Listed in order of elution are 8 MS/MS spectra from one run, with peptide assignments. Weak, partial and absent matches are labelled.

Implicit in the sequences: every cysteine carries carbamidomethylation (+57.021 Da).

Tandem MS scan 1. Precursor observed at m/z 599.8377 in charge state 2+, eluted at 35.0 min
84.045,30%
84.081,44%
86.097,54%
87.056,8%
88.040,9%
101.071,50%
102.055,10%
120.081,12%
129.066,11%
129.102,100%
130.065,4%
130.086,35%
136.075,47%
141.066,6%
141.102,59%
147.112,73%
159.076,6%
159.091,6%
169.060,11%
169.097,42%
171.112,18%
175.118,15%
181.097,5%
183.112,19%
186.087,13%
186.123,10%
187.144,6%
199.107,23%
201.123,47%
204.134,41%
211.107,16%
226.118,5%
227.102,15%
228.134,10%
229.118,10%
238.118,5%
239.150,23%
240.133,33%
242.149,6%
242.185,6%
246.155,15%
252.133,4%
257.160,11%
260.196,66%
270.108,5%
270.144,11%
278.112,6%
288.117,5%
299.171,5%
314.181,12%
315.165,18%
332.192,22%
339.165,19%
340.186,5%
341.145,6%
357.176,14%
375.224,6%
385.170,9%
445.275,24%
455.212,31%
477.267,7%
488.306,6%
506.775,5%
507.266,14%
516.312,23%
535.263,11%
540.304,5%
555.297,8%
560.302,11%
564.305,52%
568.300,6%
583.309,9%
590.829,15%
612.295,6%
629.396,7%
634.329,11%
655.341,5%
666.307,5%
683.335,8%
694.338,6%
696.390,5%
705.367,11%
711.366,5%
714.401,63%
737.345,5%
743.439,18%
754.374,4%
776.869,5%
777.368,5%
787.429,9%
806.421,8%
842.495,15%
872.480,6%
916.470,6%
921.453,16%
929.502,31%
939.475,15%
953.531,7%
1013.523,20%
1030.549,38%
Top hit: EVQKPELDIK (prob. 99%)
Modifications: none
Residues whose order the peaks leave open: E1-V2, P5-E6
Assigned peaks:
129.102: y1-H2O
147.112: y1
260.196: y2
714.401: y6
86.097: Imm-L/I
101.071: Imm-Q
201.123: a2
84.081: Imm-K-NH3
130.086: y1-NH3
455.212: int(PELD)
84.045: Imm-E-H2O
339.165: b3-H2O
211.107: b2-H2O
842.495: y7
590.829: prec-H2O(2+)
939.475: b8
357.176: b3
102.055: a1
229.118: b2
88.040: Imm-D
477.267: y8-NH3(2+)
953.531: y8-NH3
242.185: y2-H2O
488.306: y4
694.338: b6-NH3
375.224: y3
696.390: y6-H2O
340.186: int(PEL)
711.366: b6
Probably mixed in: APTGENLALQGK, charge 2, m/z 599.82; its peaks: b2 169.097, y2 204.134, b3 270.144, y3 332.192, y4 445.275, y5 516.312, y6 629.396, b7 683.335, y7 743.439, b8 754.374, y8 872.480, y9 929.502, y10 1030.549

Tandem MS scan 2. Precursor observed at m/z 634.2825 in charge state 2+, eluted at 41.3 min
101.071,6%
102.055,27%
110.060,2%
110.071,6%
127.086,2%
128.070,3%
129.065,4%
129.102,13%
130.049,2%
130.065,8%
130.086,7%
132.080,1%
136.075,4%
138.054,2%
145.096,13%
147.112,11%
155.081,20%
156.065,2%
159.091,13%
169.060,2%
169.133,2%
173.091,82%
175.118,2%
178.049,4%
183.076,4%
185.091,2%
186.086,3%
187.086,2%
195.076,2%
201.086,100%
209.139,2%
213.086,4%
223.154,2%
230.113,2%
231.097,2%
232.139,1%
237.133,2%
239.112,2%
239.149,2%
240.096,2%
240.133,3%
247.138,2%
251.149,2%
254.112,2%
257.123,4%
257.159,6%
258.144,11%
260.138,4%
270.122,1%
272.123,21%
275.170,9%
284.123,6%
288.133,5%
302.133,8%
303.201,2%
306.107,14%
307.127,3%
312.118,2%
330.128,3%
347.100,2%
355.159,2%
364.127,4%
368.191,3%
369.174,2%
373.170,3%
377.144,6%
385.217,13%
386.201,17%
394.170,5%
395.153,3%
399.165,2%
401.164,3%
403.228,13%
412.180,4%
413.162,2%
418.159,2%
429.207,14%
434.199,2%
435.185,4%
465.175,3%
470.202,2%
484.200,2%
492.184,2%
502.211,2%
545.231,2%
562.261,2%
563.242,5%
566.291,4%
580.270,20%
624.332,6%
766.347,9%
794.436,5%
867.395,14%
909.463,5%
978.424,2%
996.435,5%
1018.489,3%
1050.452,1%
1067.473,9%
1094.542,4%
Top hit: no reliable match
Part of the spectrum fits: TAGQDGLGYTGVK, charge 2, m/z 633.82; its peaks: y1 147.112, b2 173.091, b3 230.113, y3 303.201, y6 624.332, y8 794.436, y9 909.463, y11 1094.542

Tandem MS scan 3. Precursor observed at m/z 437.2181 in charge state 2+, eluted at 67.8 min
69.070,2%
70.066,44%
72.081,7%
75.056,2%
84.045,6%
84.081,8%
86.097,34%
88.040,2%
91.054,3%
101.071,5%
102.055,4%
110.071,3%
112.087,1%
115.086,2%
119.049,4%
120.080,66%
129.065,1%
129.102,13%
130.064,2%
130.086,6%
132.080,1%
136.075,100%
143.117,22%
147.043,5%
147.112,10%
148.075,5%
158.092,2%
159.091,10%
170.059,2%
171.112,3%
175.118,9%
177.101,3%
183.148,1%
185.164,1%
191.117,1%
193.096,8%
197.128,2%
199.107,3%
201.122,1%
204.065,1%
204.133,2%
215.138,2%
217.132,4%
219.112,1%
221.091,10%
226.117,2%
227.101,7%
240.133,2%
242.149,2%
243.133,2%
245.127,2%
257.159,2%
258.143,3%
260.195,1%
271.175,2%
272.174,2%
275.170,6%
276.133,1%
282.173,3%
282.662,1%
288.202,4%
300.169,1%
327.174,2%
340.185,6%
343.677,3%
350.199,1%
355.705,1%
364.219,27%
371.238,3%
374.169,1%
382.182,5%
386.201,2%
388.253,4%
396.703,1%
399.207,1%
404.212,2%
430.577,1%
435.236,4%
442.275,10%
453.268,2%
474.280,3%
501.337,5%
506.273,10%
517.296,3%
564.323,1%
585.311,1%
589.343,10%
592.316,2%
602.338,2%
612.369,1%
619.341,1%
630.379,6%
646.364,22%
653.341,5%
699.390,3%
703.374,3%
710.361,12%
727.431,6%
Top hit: no reliable match
Part of the spectrum fits: FPEILQK, charge 2, m/z 437.76; its peaks: y1 147.112, b2 245.127, y2 275.170, b3 374.169, y3 388.253, y4 501.337, y5 630.379, y6 727.431

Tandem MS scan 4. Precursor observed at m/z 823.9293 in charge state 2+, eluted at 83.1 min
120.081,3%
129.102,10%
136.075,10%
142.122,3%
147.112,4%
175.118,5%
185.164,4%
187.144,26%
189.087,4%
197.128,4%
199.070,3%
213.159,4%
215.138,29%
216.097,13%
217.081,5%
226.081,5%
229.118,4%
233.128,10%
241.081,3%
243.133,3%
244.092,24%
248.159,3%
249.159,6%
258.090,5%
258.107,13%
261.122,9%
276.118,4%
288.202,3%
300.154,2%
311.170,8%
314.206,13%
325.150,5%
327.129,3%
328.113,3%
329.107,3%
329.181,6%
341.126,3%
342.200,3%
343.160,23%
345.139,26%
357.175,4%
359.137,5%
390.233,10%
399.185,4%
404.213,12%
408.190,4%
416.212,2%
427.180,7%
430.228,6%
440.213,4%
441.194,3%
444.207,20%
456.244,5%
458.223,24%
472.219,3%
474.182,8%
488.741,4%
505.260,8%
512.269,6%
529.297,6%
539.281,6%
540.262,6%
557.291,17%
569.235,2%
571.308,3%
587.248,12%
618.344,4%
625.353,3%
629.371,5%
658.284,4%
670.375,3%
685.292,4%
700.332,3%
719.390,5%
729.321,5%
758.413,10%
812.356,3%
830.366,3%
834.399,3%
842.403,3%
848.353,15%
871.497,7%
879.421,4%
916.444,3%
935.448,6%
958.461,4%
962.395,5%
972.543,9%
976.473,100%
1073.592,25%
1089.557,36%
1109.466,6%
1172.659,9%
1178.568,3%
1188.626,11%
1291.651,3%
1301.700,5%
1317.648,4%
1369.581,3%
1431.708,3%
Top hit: unidentified

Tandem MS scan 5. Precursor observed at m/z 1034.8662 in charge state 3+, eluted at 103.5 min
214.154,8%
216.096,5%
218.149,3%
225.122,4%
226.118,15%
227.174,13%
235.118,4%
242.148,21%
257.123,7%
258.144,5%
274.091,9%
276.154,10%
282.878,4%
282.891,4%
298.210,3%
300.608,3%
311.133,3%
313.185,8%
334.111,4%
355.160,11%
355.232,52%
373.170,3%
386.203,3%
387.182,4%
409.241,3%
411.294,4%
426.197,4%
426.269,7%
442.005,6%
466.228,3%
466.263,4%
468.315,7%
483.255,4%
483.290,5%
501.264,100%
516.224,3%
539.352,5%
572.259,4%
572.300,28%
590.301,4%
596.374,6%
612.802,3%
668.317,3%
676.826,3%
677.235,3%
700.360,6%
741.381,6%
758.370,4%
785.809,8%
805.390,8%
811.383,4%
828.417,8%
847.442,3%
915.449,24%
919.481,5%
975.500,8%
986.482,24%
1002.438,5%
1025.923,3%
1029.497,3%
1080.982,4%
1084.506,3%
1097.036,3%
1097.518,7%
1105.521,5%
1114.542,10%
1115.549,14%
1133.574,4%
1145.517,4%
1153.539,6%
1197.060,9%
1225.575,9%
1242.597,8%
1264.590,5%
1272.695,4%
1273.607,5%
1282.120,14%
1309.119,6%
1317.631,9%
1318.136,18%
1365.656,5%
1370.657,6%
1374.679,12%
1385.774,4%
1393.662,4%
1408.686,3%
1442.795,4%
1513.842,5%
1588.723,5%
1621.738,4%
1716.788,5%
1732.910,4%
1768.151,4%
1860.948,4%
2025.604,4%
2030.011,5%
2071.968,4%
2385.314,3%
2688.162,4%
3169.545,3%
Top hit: no confident match

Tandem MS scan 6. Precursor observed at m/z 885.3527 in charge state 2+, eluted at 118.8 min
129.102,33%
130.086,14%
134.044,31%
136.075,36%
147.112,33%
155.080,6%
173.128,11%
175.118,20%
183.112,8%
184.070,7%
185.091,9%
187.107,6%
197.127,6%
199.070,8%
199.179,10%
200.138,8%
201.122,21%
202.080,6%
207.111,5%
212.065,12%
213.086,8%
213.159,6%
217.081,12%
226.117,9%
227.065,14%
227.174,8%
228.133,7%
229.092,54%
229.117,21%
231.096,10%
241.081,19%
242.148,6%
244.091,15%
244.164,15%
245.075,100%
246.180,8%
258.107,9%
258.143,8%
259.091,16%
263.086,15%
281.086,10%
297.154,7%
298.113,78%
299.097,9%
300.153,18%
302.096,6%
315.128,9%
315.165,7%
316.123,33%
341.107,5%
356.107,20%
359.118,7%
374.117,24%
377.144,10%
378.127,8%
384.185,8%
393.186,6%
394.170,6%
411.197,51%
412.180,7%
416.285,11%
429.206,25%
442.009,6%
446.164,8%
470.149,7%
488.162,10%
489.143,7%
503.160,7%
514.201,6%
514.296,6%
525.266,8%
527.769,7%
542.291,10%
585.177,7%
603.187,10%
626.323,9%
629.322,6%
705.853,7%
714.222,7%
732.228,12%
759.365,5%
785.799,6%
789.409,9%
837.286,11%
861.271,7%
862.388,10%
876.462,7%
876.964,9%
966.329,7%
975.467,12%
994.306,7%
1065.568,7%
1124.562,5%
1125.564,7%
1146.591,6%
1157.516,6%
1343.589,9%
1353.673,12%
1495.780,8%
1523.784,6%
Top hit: NNSLLSFGGDEEDEED (prob. 99%)
Modifications: none
Residues whose order the peaks leave open: G8-E14
Assigned peaks:
245.075: y2-H2O
298.113: b3-H2O
229.092: b2
411.197: b4-H2O
316.123: b3
134.044: y1
429.206: b4
374.117: y3-H2O
263.086: y2
212.065: b2-NH3
542.291: b5
377.144: int(FGGD)
299.097: b3-NH3
525.266: b5-NH3
489.143: y4-H2O
412.180: b4-NH3
503.160: int(EEDE)
359.118: int(GGDE)
994.306: y9
315.165: int(NSL)
297.154: int(NSL-H2O)
302.096: int(GDE)
514.296: a5
629.322: b6
759.365: b7-NH3

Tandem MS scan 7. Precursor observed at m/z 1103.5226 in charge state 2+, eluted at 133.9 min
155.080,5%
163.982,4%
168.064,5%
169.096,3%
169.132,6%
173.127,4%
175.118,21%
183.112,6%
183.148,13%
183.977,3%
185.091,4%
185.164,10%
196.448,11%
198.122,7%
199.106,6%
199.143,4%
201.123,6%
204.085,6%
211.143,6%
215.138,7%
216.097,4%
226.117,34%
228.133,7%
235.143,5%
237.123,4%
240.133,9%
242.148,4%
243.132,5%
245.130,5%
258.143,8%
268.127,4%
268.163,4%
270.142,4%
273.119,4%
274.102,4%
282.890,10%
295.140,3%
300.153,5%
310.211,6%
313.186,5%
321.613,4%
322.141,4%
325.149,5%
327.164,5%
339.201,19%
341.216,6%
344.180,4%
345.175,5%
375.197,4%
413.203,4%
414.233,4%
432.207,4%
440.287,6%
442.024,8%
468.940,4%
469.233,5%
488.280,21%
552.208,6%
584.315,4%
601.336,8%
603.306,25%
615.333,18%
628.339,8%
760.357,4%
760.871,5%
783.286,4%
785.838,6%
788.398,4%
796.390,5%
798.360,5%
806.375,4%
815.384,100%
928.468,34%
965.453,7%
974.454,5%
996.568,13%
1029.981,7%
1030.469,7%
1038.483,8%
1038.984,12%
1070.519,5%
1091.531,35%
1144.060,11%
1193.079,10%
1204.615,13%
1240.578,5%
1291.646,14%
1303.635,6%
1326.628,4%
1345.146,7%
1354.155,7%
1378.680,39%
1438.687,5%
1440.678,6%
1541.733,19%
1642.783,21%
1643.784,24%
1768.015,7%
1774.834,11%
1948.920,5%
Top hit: not identified

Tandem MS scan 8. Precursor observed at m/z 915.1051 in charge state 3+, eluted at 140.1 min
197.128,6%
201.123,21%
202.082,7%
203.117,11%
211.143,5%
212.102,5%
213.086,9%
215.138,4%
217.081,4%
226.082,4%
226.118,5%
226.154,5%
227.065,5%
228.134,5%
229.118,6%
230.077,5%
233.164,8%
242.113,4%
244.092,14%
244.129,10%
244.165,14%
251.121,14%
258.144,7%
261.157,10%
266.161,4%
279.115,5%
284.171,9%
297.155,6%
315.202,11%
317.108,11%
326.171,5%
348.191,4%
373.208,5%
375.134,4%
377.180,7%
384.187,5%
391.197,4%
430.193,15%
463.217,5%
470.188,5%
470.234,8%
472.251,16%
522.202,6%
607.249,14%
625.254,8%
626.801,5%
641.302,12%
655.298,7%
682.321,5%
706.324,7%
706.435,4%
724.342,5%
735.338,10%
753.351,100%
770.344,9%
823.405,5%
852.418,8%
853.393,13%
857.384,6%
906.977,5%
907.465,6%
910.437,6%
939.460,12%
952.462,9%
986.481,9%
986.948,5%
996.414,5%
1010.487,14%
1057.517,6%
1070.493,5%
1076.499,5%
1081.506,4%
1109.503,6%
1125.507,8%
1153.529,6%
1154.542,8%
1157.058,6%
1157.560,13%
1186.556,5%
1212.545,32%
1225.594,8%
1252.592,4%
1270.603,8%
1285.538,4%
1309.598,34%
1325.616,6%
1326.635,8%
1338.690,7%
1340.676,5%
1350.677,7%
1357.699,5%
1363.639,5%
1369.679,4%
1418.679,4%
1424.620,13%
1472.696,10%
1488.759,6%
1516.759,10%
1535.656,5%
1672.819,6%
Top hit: none found
Part of the spectrum fits: FMQDPMEVFVDDETK, charge 2, m/z 915.90; its peaks: b2 279.115, b4 522.202, y6 706.324, y7 853.393, y8 952.462, y9 1081.506, y10 1212.545, y11 1309.598, y12 1424.620

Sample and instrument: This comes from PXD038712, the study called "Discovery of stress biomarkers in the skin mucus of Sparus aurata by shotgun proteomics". In terms of species, the sample is from Sparus aurata. The sample: material: skin mucus; treatment: hypoxia. Proteolysis was carried out with trypsin. The instrument was Q Exactive.